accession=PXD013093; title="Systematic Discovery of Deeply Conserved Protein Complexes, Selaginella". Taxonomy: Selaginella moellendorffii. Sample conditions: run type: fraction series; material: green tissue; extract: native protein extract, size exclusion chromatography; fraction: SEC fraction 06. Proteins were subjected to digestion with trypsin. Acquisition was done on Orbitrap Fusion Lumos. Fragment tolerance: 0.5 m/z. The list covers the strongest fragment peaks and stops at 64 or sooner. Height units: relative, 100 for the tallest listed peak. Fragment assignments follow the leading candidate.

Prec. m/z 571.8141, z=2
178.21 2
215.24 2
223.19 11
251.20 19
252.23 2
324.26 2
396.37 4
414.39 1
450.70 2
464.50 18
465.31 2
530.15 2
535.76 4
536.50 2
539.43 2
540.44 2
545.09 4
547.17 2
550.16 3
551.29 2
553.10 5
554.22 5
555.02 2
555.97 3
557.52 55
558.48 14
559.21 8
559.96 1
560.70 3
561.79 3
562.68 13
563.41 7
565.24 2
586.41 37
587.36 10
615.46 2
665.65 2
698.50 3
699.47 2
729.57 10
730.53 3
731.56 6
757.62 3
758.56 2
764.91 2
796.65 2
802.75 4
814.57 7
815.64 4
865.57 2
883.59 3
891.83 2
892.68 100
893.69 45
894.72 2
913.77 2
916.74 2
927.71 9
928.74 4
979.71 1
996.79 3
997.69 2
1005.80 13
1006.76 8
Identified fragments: 223.19 [a2] | 251.20 [b2] | 396.37 [b3-H2O] | 539.43 [y5-H2O] | 557.52 [y5] | 558.48 [y5 iso1] | 562.68 [precursor-H2O^2] | 586.41 [b5] | 587.36 [b5 iso1] | 729.57 [y7] | 730.53 [y7 iso1] | 796.65 [b7] | 865.57 [b8-H2O] | 883.59 [b8] | 892.68 [y8] | 893.69 [y8 iso1] | 996.79 [b9] | 997.69 [b9 iso1] | 1005.80 [y9] | 1006.76 [y9 iso1]
Putative IDs: {"HIYGDPLSLK": "99%"}
Modified residues: none
Molecular formula: C53H83N13O15
Monoisotopic mass: 1141.6132 Da
Error: +0.4 ppm
Cleavages seen: 7 of 9
Neutral mass: 1141.614 Da